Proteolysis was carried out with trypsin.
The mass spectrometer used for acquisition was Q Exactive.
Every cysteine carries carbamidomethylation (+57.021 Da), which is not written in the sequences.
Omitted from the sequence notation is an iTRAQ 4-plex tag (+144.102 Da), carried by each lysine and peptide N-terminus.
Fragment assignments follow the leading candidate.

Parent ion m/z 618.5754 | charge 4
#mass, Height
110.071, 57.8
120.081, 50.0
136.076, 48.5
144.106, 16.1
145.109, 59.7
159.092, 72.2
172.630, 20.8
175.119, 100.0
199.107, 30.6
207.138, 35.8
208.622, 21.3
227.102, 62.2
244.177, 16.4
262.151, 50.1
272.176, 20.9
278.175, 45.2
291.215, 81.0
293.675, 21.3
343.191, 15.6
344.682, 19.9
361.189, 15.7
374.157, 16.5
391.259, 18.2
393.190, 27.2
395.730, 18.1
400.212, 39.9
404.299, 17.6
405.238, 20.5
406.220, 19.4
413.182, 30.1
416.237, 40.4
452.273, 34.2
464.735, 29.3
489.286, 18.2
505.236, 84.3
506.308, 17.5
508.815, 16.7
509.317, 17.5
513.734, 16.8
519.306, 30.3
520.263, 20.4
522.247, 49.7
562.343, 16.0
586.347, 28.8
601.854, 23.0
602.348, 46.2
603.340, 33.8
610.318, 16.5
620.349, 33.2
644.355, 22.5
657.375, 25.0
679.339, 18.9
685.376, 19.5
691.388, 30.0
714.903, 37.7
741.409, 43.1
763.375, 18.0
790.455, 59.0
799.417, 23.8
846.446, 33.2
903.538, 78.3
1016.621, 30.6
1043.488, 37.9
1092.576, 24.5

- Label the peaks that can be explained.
  145.109 -> intact tag, 159.092 -> imm. W, 175.119 -> y1, 208.622 -> b2 2+, 343.191 -> b5 2+, 395.730 -> y5 2+, 400.212 -> b6 2+, 413.182 -> int PEW, 416.237 -> b2, 452.273 -> y6 2+, 464.735 -> b7 2+, 508.815 -> y7 2+, 509.317 -> y7 2+ M+1, 513.734 -> b8-NH3 2+, 522.247 -> b8 2+, 562.343 -> y3, 601.854 -> y8 2+, 657.375 -> y9-H2O 2+, 685.376 -> b5, 691.388 -> y4, 714.903 -> y10 2+, 790.455 -> y5, 799.417 -> b6, 903.538 -> y6, 1016.621 -> y7, 1043.488 -> b8

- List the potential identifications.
  1. RDPTANEDPEWILVEKDR [confident]

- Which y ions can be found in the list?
  y1, y3, y4, y5, y6, y7, y8 and y10.